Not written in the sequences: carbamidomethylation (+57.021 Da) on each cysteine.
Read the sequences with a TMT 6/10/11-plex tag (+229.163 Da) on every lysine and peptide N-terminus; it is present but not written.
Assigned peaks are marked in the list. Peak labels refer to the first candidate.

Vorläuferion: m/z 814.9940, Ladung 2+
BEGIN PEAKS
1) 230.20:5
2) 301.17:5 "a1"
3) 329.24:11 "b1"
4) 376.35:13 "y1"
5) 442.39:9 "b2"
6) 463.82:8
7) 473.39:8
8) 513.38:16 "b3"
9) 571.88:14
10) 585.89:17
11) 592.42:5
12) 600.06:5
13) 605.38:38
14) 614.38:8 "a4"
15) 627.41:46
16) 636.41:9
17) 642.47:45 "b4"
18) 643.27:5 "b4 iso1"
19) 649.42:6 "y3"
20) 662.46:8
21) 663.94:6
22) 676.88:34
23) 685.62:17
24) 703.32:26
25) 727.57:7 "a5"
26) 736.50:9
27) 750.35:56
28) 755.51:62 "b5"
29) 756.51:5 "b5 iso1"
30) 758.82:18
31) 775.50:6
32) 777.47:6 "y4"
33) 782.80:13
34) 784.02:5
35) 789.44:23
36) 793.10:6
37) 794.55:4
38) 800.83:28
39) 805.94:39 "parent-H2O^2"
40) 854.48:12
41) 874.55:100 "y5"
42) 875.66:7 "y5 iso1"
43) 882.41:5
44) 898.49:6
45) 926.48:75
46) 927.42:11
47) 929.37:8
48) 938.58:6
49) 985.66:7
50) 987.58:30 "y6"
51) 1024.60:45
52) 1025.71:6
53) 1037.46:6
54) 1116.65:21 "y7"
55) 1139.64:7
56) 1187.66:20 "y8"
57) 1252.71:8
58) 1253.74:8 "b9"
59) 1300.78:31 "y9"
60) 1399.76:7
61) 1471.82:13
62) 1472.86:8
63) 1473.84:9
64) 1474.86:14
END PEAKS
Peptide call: VLAELPQCLK [99%]
Elemental formula: C68[13C]8H131N15[15N]2O19S
Calculated mass: 1627.9737 Da
Order taken from the database: C8-L9

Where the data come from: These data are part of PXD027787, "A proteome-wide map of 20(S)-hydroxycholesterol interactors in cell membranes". The specimen is from Mus musculus. A biotinylated, photoreactive chemoproteomics probe mimicking the osteogenic oxysterol 20(S)-hydroxycholesterol was used to map its protein interactors in membranes of living mouse fibroblasts. Probe pulldowns with competition by 20(S)-hydroxycholesterol and related sterols were quantified by TMT multiplexing or label-free analysis. Sample details: strain: NIH3T3; material: cell lysate; extract: biotinylated 20(S)-hydroxycholesterol probe pulldown; method: TMT6plex labelling, real-time search. The proteins had been digested by trypsin. Fragmented by CID. Fragment tolerance: 0.5 m/z.